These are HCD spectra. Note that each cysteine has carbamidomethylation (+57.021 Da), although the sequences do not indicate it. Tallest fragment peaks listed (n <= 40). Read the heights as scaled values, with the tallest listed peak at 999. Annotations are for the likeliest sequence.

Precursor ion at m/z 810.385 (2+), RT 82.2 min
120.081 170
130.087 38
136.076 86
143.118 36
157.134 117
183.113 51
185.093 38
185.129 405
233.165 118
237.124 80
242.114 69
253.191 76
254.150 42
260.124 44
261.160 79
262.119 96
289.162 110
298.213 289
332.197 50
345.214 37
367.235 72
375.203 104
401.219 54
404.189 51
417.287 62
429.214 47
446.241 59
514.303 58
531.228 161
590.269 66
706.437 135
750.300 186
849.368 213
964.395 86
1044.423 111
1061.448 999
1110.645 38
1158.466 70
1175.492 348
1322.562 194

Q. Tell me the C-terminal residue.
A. Asparagine, N.

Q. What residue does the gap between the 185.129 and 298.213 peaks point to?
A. Subtraction gives 113.084, which matches the residue mass of leucine or isoleucine (L/I) (113.084).

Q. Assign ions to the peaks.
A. 120.081 -> imm(F), 157.134 -> a2, 185.129 -> b2, 233.165 -> internal LF-CO, 261.160 -> internal LF, 262.119 -> internal FN, 289.162 -> y2, 298.213 -> b3, 332.197 -> internal ALF, 375.203 -> internal LFN, 404.189 -> y3, 446.241 -> internal ALFN, 531.228 -> y8²⁺, 590.269 -> y4, 750.300 -> y5, 849.368 -> y6, 964.395 -> y7, 1044.423 -> y8-NH3, 1061.448 -> y8, 1158.466 -> y9-NH3, 1175.492 -> y9, 1322.562 -> y10

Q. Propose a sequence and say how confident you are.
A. LALFNPDVCWDRN
Conf.: very strong

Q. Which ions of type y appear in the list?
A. y2, y3, y4, y5, y6, y7, y8, y9 and y10.

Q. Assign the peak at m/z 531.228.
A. The peak at m/z 531.228 comes from y8²⁺, that is, the last 8 residues (PDVCWDRN), charge 2+.

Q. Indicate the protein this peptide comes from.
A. Cytochrome c oxidase subunit NDUFA4 (NDUFA4, O00483), residues 36 to 48.